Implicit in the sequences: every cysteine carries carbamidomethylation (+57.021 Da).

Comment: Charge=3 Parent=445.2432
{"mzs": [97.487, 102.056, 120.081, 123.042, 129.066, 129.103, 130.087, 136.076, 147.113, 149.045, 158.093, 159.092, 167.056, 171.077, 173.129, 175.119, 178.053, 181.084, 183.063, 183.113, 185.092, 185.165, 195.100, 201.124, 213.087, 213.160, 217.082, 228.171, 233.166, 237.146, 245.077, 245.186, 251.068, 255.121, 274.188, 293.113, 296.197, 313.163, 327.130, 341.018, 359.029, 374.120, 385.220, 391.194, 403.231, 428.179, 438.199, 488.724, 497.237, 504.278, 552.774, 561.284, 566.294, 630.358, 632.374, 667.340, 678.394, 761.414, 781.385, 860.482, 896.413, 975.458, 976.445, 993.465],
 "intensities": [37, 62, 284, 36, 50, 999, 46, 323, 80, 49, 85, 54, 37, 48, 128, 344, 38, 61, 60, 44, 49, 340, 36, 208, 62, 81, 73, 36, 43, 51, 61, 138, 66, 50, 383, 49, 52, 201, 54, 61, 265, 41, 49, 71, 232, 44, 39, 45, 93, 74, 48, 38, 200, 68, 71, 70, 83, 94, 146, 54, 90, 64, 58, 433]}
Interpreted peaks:
E immonium 102.056
Y immonium 136.076
y1-NH3 158.093
y1 175.119
int. PD-CO 185.092
a2 185.165
int. PD 213.087
b2 213.160
int. VK 228.171
y2 274.188
int. YE 293.113
int. PDN 327.130
y3-H2O 385.220
y6++ 391.194
y3 403.231
int. PDNT 428.179
y8-NH3++ 488.724
y8++ 497.237
y9-NH3++ 552.774
y9++ 561.284
y4 566.294
y5 667.340
y6 781.385
y7 896.413
y8-H2O 975.458
y8-NH3 976.445
y8 993.465
Proposed peptide: IVKPDNTYEVR, probability 0.99
Monoisotopic mass: 1332.7038 Da
Precursor mass error: +3.0 ppm
Explained intensity: 48%
Cleavages seen: 9 of 10
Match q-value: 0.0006
Observed mass: 1332.708 Da
Cleavage: one end was not made by the enzyme
Residues the ladder does not order: I1-V2

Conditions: Sample conditions: organism: Montipora capitata; material: coral tissue and skeletal matrix. Peptides were produced with trypsin as the protease. Setup: Q Exactive, HCD.